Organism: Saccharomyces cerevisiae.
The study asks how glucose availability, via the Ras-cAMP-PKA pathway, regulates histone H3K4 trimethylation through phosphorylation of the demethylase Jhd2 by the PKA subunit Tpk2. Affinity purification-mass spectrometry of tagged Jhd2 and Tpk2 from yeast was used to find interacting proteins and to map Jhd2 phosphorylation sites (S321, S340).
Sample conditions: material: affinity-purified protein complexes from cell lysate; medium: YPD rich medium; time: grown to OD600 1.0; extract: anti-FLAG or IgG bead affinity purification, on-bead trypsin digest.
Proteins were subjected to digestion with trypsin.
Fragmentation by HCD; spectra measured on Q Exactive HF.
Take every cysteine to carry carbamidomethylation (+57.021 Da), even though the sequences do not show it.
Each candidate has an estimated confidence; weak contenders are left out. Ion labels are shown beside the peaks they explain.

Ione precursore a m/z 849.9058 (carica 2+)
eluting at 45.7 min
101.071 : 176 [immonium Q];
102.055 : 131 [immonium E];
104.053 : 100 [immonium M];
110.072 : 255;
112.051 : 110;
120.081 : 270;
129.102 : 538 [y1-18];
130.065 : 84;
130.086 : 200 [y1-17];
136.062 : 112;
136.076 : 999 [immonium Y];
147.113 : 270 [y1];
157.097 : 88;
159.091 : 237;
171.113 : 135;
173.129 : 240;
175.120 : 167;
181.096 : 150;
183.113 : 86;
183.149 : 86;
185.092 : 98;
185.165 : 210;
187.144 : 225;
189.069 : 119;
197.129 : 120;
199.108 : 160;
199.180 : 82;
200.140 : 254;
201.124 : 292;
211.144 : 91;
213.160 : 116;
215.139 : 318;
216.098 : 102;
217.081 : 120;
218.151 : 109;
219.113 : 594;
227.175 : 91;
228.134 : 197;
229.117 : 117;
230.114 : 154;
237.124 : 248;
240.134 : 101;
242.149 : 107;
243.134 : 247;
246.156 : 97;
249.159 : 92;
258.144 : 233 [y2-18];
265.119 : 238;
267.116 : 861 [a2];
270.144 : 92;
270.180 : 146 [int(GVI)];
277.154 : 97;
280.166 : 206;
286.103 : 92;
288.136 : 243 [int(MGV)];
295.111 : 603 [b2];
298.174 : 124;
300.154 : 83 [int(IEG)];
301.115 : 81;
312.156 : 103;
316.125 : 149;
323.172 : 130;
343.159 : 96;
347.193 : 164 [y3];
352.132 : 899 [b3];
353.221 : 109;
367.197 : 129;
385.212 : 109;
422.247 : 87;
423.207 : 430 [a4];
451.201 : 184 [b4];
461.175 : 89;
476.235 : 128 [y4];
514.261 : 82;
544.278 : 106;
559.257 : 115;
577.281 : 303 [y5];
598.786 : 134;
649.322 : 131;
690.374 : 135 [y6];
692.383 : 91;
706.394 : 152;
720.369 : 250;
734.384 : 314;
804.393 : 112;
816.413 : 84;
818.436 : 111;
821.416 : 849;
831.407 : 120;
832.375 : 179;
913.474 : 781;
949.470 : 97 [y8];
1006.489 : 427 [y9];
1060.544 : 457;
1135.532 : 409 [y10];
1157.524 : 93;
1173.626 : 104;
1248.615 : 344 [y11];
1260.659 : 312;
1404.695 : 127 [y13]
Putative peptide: YMGVIEGMQITEAEK
Confidence: 0.99
Modified residues: none; Calculated mass: 1697.8004 Da; Mass error: -2.0 ppm; Bond coverage: 11 of 14; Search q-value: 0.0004; Protein: Broad-specificity phosphatase YOR283W (YOR283W, Q12040); Protein positions: 104-118; Precursor neutral mass: 1697.797 Da